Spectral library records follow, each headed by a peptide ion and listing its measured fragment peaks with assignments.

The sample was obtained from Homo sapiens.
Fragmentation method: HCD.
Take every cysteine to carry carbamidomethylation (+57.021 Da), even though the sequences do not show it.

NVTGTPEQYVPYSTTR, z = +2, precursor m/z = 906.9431
[101.0714, 24] [imm(Q)]
[110.0717, 6]
[127.0870, 5]
[129.1024, 10]
[136.0759, 4] [imm(Y)]
[141.1029, 8]
[147.1134, 4]
[151.0504, 20]
[159.0767, 9] [internal TG]
[169.0968, 11]
[175.1189, 11] [y1]
[186.1239, 64] [a2]
[187.1446, 9]
[197.0927, 4] [b2-NH3]
[199.1076, 10] [internal TP]
[200.1398, 6]
[201.1236, 4] [internal VT]
[214.1189, 46] [b2]
[216.0987, 8]
[227.1030, 16] [internal PE]
[240.0982, 5] [internal EQ-H2O]
[242.1134, 5] [internal TGT-H2O]
[242.1505, 7]
[244.2138, 4]
[258.1090, 6] [internal EQ]
[260.1241, 9] [internal TGT]
[268.1298, 6]
[270.1457, 5]
[279.1088, 35]
[297.1565, 5] [b3-H2O]
[310.1416, 4]
[315.1659, 14] [b3]
[350.1821, 24]
[354.1765, 9] [b4-H2O]
[355.1614, 25] [b4-NH3]
[371.1925, 4]
[372.1898, 5] [b4]
[378.1774, 24]
[386.1696, 5]
[428.2182, 4]
[438.1983, 5]
[455.2274, 6] [b5-H2O]
[456.2143, 5]
[464.2456, 5] [y4]
[473.2369, 7] [b5]
[518.2235, 12] [internal PEQY]
[589.3020, 4]
[617.2931, 6] [internal PEQYV]
[628.2605, 5]
[707.3420, 11] [y6-NH3]
[724.3627, 100] [y6]
[765.3113, 4]
[823.4313, 23] [y7]
[856.4678, 15]
[971.4983, 9]
[972.4857, 5]
[986.4927, 19] [y8]
[1097.5236, 5] [y9-NH3]
[1100.5387, 8]
[1114.5531, 13] [y9]
[1243.5829, 5]
[1324.5415, 5]
[1340.6462, 42] [y11]
[1498.6897, 5]
ID confidence: 99%

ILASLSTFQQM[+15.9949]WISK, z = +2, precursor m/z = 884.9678
[101.0715, 15] [imm(Q)]
[102.0556, 16]
[104.0535, 14] [imm(M)]
[110.0718, 38]
[120.0812, 72] [imm(F)]
[129.1026, 82] [y1-H2O]
[130.0653, 10]
[130.0866, 20] [y1-NH3]
[136.0760, 44]
[147.1130, 45] [y1]
[155.0816, 11]
[157.1337, 12] [internal LA-CO]
[159.0768, 15] [internal AS]
[159.0919, 24] [imm(W)]
[169.1336, 10]
[173.1288, 23] [internal SL-CO]
[175.1192, 36]
[183.1130, 10] [internal SL-H2O]
[183.1497, 15]
[185.1288, 18] [internal LA]
[185.1651, 19]
[197.1286, 11]
[199.1808, 94] [a2]
[201.1237, 30] [internal SL]
[213.0871, 11]
[213.1606, 12]
[215.1393, 12]
[227.1757, 100] [b2]
[228.1344, 11]
[233.1654, 15]
[234.1453, 54] [y2]
[240.1342, 17]
[243.1339, 11]
[254.1501, 34] [internal LAS-H2O]
[258.1454, 18]
[272.1596, 21] [internal LAS]
[276.1555, 12]
[296.1973, 18]
[298.2128, 25] [b3]
[339.2392, 10]
[347.2290, 16] [y3]
[357.2491, 11] [a4]
[367.2344, 41] [b4-H2O]
[385.2445, 25] [b4]
[409.2825, 13]
[454.2296, 16]
[470.3340, 11]
[533.3091, 19] [y4]
[680.3474, 15] [y5]
[808.4027, 19] [y6]
[829.4482, 13]
[919.4308, 10] [y7-NH3]
[936.4635, 17] [y7]
[1002.5503, 12]
[1019.5345, 13] [y8-CH4SO]
[1083.5292, 24] [y8]
[1115.6387, 13]
[1120.5884, 12]
[1184.5765, 30] [y9]
[1207.6146, 29] [y10-CH4SO]
[1271.6125, 55] [y10]
[1384.7029, 12] [y11]
[1471.7429, 13]
[1542.7592, 16] [y13]
ID confidence: 99%

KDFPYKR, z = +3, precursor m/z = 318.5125
[112.0878, 2] [imm(R-NH3)]
[116.0714, 3]
[119.0498, 2]
[120.0815, 31] [imm(F)]
[129.1029, 16]
[130.0659, 3]
[130.0978, 2]
[136.0763, 34] [imm(Y)]
[143.5978, 1] [y2-NH3 2+]
[157.1090, 2] [y1-H2O]
[158.0929, 4] [y1-NH3]
[172.0760, 3]
[175.0876, 10]
[175.1196, 53] [y1]
[181.0977, 1]
[190.0870, 3]
[199.1083, 3]
[217.0982, 7]
[217.1326, 2] [internal FP-CO]
[218.0821, 2]
[222.1188, 2]
[224.1404, 1]
[226.1203, 2] [b2-H2O]
[227.1034, 24] [b2-NH3]
[233.1290, 8] [internal PY-CO]
[233.6432, 1] [y3 2+]
[235.1085, 71] [internal DF-CO]
[244.1298, 2] [b2]
[245.1298, 2] [internal FP]
[250.1669, 2]
[252.1347, 2]
[261.1243, 4] [internal PY]
[263.1034, 5] [internal DF]
[268.1767, 2]
[269.1615, 2]
[273.1639, 1]
[282.1697, 56] [y4 2+]
[285.2047, 2] [y2-H2O]
[286.1882, 8] [y2-NH3]
[292.1666, 3] [internal YK]
[303.2149, 41] [y2]
[304.1775, 2]
[312.8372, 9] [p-NH3 3+]
[328.1684, 2]
[346.1774, 3]
[355.7039, 15] [y5 2+]
[360.6950, 2]
[373.1883, 2] [b3-H2O]
[374.1722, 22] [b3-NH3]
[389.2212, 2] [internal PYK]
[391.1994, 4] [b3]
[404.2124, 2] [y6-H2O 2+]
[404.7069, 1] [y6-NH3 2+]
[406.2459, 1]
[413.2177, 6] [y6 2+]
[443.2294, 1]
[449.2521, 4] [y3-NH3]
[466.2791, 46] [y3]
[470.2415, 1] [b4-H2O]
[471.2254, 4] [b4-NH3]
[476.2628, 2]
[545.3229, 2] [y4-H2O]
[546.3063, 6] [y4-NH3]
[563.3323, 100] [y4]
ID confidence: 99%

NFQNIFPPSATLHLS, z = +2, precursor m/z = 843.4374
[120.0809, 6] [imm(F)]
[228.1345, 3] [internal NI]
[234.1232, 10] [a2]
[243.1084, 8] [internal QN]
[251.1490, 4] [internal LH]
[262.1189, 7] [b2]
[276.1350, 3] [internal FQ]
[311.1706, 2]
[339.1659, 4]
[353.1805, 2] [internal PPSA]
[356.1917, 14] [y3]
[373.1503, 3] [b3-NH3]
[384.1871, 5]
[390.1765, 17] [b3]
[400.1599, 4]
[402.1964, 3]
[418.1705, 2]
[454.2281, 3] [internal PPSAT]
[458.2373, 3]
[461.7523, 3] [y9 2+]
[470.1699, 2]
[476.2254, 2] [a4]
[487.1902, 6] [b4-NH3]
[503.2608, 3] [internal FQNI]
[504.2176, 18] [b4]
[513.2472, 3]
[549.2974, 2]
[555.2570, 2]
[567.3128, 7] [internal PPSATL]
[570.3244, 5] [y5]
[572.2822, 6]
[583.2548, 2]
[589.3074, 5] [a5]
[600.2753, 10] [b5-NH3]
[601.2880, 3]
[617.3037, 21] [b5]
[641.3605, 2] [y6]
[676.3734, 3]
[696.3730, 2]
[704.3726, 12] [y13-NH3 2+]
[714.3810, 3]
[719.3473, 4]
[720.3879, 2]
[728.3972, 4] [y7]
[730.3078, 3]
[747.3405, 6] [b6-NH3]
[757.9019, 3]
[764.3747, 3] [b6]
[789.4575, 4]
[799.4361, 2]
[800.4321, 3]
[817.4560, 15]
[825.4426, 8] [y8]
[851.4410, 6]
[904.4871, 5] [y9-H2O]
[922.4974, 100] [y9]
[964.5228, 10]
[1005.5833, 2]
[1051.5535, 3] [y10-H2O]
[1069.5660, 38] [y10]
[1078.5720, 2]
[1079.5515, 2]
[1182.6533, 5] [y11]
[1296.6896, 9] [y12]
ID confidence: 99%

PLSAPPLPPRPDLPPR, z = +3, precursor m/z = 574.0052
[110.0722, 48]
[110.0780, 6]
[120.0814, 21]
[129.1028, 30]
[130.0870, 7]
[136.0761, 8]
[143.1180, 8]
[147.1135, 6]
[157.1340, 5]
[183.1505, 60] [a2]
[201.1248, 6] [internal LS]
[211.1449, 33] [b2]
[230.1133, 5]
[261.1580, 7]
[272.1693, 5] [y2]
[272.9718, 5]
[280.1662, 7] [b3-H2O]
[292.8284, 4]
[298.1781, 11] [b3]
[330.4597, 5]
[351.2039, 16] [b4-H2O]
[358.2119, 38]
[366.9516, 5]
[369.2229, 11] [y3]
[371.0022, 7]
[373.1979, 49]
[389.0096, 6]
[411.0228, 4]
[444.9512, 7]
[451.2671, 10]
[455.9688, 5]
[458.2887, 5]
[465.3016, 5]
[469.0492, 22]
[482.3100, 74] [y4]
[487.0567, 19]
[498.8095, 6]
[505.2819, 10]
[512.3323, 8]
[512.6650, 19]
[522.8057, 10] [y9 2+]
[528.2004, 5]
[546.1176, 6]
[547.3364, 8]
[550.0247, 8]
[550.3623, 11]
[592.3526, 6]
[626.6022, 9]
[627.8690, 10] [y11 2+]
[654.8764, 8]
[666.3900, 8]
[676.3993, 100] [b7]
[689.4013, 8]
[711.9196, 10] [y13 2+]
[746.3855, 6]
[755.4348, 90] [y14 2+]
[755.9363, 98] [y14 2+ iso1]
[776.3933, 10]
[811.9759, 20] [y15 2+]
[812.4694, 34]
[813.8068, 11]
[851.4932, 7]
[870.4845, 26]
[1028.5684, 21]
ID confidence: 99%